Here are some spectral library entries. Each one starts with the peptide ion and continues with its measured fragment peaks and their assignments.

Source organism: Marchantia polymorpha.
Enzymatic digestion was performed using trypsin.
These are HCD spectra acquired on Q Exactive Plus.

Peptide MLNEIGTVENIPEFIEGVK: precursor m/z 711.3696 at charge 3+
101.071/3.8
102.055/12.9 (imm(E))
104.053/5.0 (imm(M))
105.006/2.9
120.081/16.2 (imm(F))
129.102/7.1 (y1-18)
130.086/5.7 (y1-17)
136.076/6.0
141.066/4.1
147.113/12.5 (y1)
172.388/3.8
175.119/3.8
199.108/5.7 (int(PE-28))
199.181/4.6
200.140/6.4 (int(LN-28))
201.123/4.7 (int(TV))
210.812/4.2
217.137/11.6 (a2)
226.081/8.6 (int(NE-18))
227.102/9.8 (int(PE))
228.134/4.0 (int(LN))
229.117/5.8 (int(VE))
244.092/12.8 (int(NE))
245.131/7.9 (b2)
303.201/6.2 (y3)
357.176/6.1 (int(LNE))
359.171/4.4 (b3)
374.170/10.3 (int(PEF))
383.502/3.2
399.633/3.2
432.245/9.4 (y4)
459.748/33.2 (y8^2)
475.295/3.8
487.254/3.8 (int(IPEF))
488.217/13.5 (b4)
601.301/9.4 (b5)
613.293/4.3
616.297/5.7 (int(PEFIE))
673.326/4.8
688.934/3.9
692.395/13.6 (y6)
713.309/4.2
742.350/4.7 (b7-17)
778.372/3.7
795.388/3.9
821.431/15.1 (y7)
822.424/4.5
823.413/4.3
840.415/10.6 (b8-18)
858.431/5.2 (b8)
892.360/3.7
918.490/100.0 (y8)
987.474/4.7 (b9)
1066.780/4.0
1145.605/6.0 (y10)
Certainty: 99%

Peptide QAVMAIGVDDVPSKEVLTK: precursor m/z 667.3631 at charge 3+
100.171/5.4
101.071/6.4 (a1)
104.053/13.8 (imm(M))
129.102/22.9 (y1-18)
130.086/6.0 (y1-17)
147.112/16.3 (y1)
154.097/6.3
155.081/18.1
157.097/7.2 (int(GV))
157.133/7.5 (int(AI-28))
172.108/26.0 (a2)
182.092/15.9 (b2-18)
183.076/5.5 (b2-17)
185.128/6.1 (int(AI))
200.102/32.0 (b2)
203.084/10.0 (int(MA))
203.121/5.5 (int(VM-28))
231.115/6.0 (int(VM))
248.160/20.4 (y2)
254.149/7.6
272.123/5.5 (int(GVD))
281.160/11.3 (b3-18)
282.143/20.8 (b3-17)
299.170/24.9 (b3)
302.152/11.7 (int(AVM))
313.186/5.6 (int(PSK))
330.129/6.1 (int(VDD))
337.186/23.6
361.243/7.8 (y3)
373.189/6.6 (int(AVMA))
387.150/19.9 (int(GVDD))
412.199/4.9 (b4-18)
413.184/28.7 (b4-17)
451.270/38.7 (y8^2)
458.226/7.8
460.315/7.3 (y4)
483.235/12.2 (b5-18)
484.222/21.8 (b5-17)
486.217/7.4
500.235/7.2
500.805/14.1 (y9^2)
541.299/7.2 (int(PSKEV))
589.355/4.7 (y5)
596.319/12.1 (b6-18)
615.830/11.0 (y11^2)
653.344/11.9 (b7-18)
654.384/14.1 (int(PSKEVL))
661.358/23.1 (precursor-18^3)
665.363/5.3 (y12^2)
693.875/46.7 (y13^2)
750.417/27.0 (y14^2)
755.427/12.4
785.936/20.7 (y15^2)
804.482/7.0 (y7)
851.456/15.6 (y16^2)
883.513/5.4
901.005/6.6
901.532/100.0 (y8)
982.460/29.0 (b10-18)
1000.614/7.9
1081.514/5.2
1115.629/8.3 (y10)
1230.657/19.5 (y11)
1386.751/14.2 (y13)
Certainty: 99%

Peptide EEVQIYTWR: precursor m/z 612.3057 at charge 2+
101.071/4.1 (imm(Q))
102.055/3.6 (a1)
120.081/5.6
127.086/5.5
129.102/5.0
130.086/5.0
136.075/10.8 (imm(Y))
141.102/10.8
147.113/9.4
169.097/16.7
175.119/6.5 (y1)
183.112/4.8
186.123/100.0
186.168/3.4
201.123/11.1
214.118/45.4
228.134/16.7
229.118/4.2
231.097/12.8 (a2)
241.081/6.6 (b2-18)
244.165/16.2
259.092/17.8 (b2)
260.197/3.7
282.145/3.9
282.181/6.7
312.156/4.2
313.186/12.3
314.189/12.4
325.224/3.5
331.234/4.8
340.150/11.4 (b3-18)
353.218/26.9
357.069/5.1
357.177/4.1 (int(EVQ))
358.161/4.2 (b3)
361.197/4.1 (y2)
424.724/6.5 (y6-18^2)
438.307/3.5
444.318/4.1
462.245/10.3 (y3)
466.301/13.3
468.207/5.5 (b4-18)
551.304/3.6
625.308/32.2 (y4)
680.347/4.8
703.374/3.6
704.377/7.6
738.392/27.4 (y5)
794.372/3.5
795.375/9.3
796.384/13.0
849.425/5.2 (y6-17)
866.450/25.5 (y6)
907.455/5.2
908.461/13.8
909.462/19.8
910.464/25.7
965.515/12.1 (y7)
991.527/5.6
994.518/3.8
1007.525/10.0
1008.531/29.7
1009.533/53.9
1118.586/5.7
Certainty: 99%

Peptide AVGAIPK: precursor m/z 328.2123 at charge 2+
100.076/5.1
101.108/2.1 (imm(K))
112.088/1.6
120.081/2.9
127.087/3.2
128.082/1.9
129.103/17.5 (y1-18)
130.087/7.8 (y1-17)
136.076/1.5
143.118/89.8 (a2)
145.098/6.1
147.113/19.2 (y1)
155.082/1.5
157.134/1.8
167.082/1.7
171.113/16.9 (b2)
171.149/2.6
173.093/3.5
174.993/19.1
175.119/7.4
176.989/6.9
181.097/3.3
183.113/10.4
183.150/3.7 (int(IP-28))
185.165/4.9
187.108/4.2
187.144/4.6
197.129/3.0
199.181/2.4
201.124/1.5
204.135/1.9
211.144/5.4 (int(IP))
212.140/1.9
213.160/1.7
215.103/9.2
215.139/1.8
226.155/14.1 (y2-18)
228.135/4.1 (b3)
239.096/2.1
242.150/3.4 (int(GAI))
243.134/3.1
244.166/100.0 (y2)
252.998/2.5
255.146/3.5
260.197/1.9
272.172/7.5
289.594/1.8
292.692/1.7 (y6^2)
297.684/1.7
298.105/5.7
298.599/3.8
310.181/2.6
319.116/2.6
319.654/1.6
320.146/9.8
345.976/2.6
357.250/3.4 (y3)
371.241/8.7
428.288/1.5 (y4)
459.291/1.6
484.325/14.2
485.309/36.9 (y5)
584.378/2.7 (y6)
585.376/3.2
Certainty: 90%

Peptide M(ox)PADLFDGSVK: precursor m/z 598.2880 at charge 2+
101.071/17.5
102.055/15.1
120.081/33.7 (imm(F))
129.066/10.4
129.102/59.1 (y1-18)
130.086/37.4 (y1-17)
136.075/100.0
143.118/15.8
147.112/58.4 (y1)
169.097/10.8
173.092/12.2
173.128/12.9
175.071/14.9
175.119/35.3
181.097/39.3 (b2-64)
183.113/19.2
185.056/12.2
185.128/11.0
185.164/18.6
199.107/15.3
199.180/45.1
200.073/9.8
200.138/12.2
201.086/16.8
201.123/16.2
203.066/9.4
217.101/10.9 (a2)
227.103/11.7
227.174/11.8
228.134/22.6
245.095/19.2 (b2)
246.181/14.1 (y2)
248.160/11.3
249.159/52.8
252.134/9.6 (b3-64)
256.093/11.3
307.143/12.8
316.132/9.6 (b3)
322.102/10.1
378.721/16.8
390.233/37.7 (y4)
431.162/12.0 (b4)
505.263/23.1 (y5)
524.769/32.4 (y10^2)
533.289/13.8
557.285/12.3
566.287/95.1 (precursor-64^2)
581.278/10.7
588.803/21.7
589.289/19.7 (precursor-18^2)
636.311/13.2
636.802/10.1
652.329/51.4 (y6)
714.275/14.4
752.338/11.7
756.432/20.7
765.409/20.4 (y7)
880.443/40.2 (y8)
918.364/41.2
951.484/40.0 (y9)
961.465/10.7
1032.521/9.4
1048.532/28.9 (y10)
1081.426/13.2
Certainty: 99%

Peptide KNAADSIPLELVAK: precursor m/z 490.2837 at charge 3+
104.053/3.5
120.081/10.6
127.087/5.4
129.102/25.3 (y1-18)
130.065/16.3
130.086/10.9 (y1-17)
136.075/6.9
147.112/20.1 (y1)
170.059/7.7
170.092/18.4
173.129/4.3
175.119/4.9
183.149/29.2 (int(IP-28))
186.088/4.1 (int(NA))
200.141/3.4 (y2-18)
201.123/4.7 (y2-17)
211.144/19.3 (int(IP))
218.095/11.7
218.149/14.5 (y2)
233.164/3.8
243.131/10.7
246.090/4.7
272.169/5.1
293.650/15.2
314.179/3.7 (b3)
317.218/10.2 (y3)
340.186/37.5 (int(PLE))
345.141/3.8 (int(AADS))
347.986/3.5
356.219/7.0 (int(LEL))
368.192/4.1 (b4-17)
374.206/5.0
385.244/94.1 (y7^2)
413.243/3.5
425.272/7.2
430.302/12.8 (y4)
437.212/4.8
453.269/40.8 (int(IPLE))
454.233/4.6
459.185/3.4
465.208/4.1
473.161/3.7
482.234/8.3 (b5-18)
483.223/3.4 (b5-17)
500.245/15.2 (b5)
520.311/19.1
524.345/5.7
541.337/4.7 (y5-18)
552.242/6.8
552.337/22.6 (int(PLELV))
559.347/27.7 (y5)
569.268/32.7 (b6-18)
570.255/13.1 (b6-17)
587.277/73.3 (b6)
623.375/9.4 (int(PLELVA))
633.396/6.8
672.437/24.9
682.349/7.2 (b7-18)
700.359/18.0 (b7)
717.415/3.4
734.442/18.6
769.480/100.0 (y7)
769.623/4.6
1066.375/3.5
Certainty: 99%